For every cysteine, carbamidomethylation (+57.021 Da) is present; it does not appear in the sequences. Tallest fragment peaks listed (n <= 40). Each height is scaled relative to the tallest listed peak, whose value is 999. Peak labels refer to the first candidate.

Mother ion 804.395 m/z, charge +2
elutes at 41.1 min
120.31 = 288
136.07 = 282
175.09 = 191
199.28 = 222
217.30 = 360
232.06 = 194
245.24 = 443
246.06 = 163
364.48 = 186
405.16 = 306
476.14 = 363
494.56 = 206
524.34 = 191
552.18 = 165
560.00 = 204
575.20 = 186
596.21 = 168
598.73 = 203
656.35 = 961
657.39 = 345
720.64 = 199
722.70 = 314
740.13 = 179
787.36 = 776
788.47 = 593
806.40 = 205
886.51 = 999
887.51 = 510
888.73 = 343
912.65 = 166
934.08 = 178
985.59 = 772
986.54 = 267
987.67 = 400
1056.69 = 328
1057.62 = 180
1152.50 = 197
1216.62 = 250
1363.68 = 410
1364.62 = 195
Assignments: y1+ (175.09); a2+ (217.30); b2+ (245.24); a4+ (524.34); b4+ (552.18); y6+ (656.35); y6+ M+1 (657.39); y7+ (787.36); y8+ (886.51); y8+ M+1 (887.51); y9+ (985.59); y9+ M+1 (986.54); y10+ (1056.69); y10+ M+1 (1057.62); y11+ (1216.62); y12+ (1363.68); y12+ M+1 (1364.62)
Assignment: FPFCAVVMPAANQR (confidence 99%)
Modified residues: only the fixed ones
Share of listed intensity explained: 56%
Bond coverage: 8 of 13
Measured neutral mass: 1606.775 Da
Order not fixed by the main ion series: F1-P2, P9-Q13

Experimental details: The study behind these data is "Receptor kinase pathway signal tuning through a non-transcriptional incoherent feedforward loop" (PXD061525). Organism(s): Arabidopsis thaliana. The sample: treatment: CLE45 peptide; material: seedlings; dose: 20 nM; time: 2 h treatment; extract: anti-GFP immunoprecipitate, MAKR5 gel band 60-100 kDa. Digestion of the proteins employed trypsin. Mass spectrometer used: Orbitrap Fusion. Fragment tolerance: 0.5 m/z.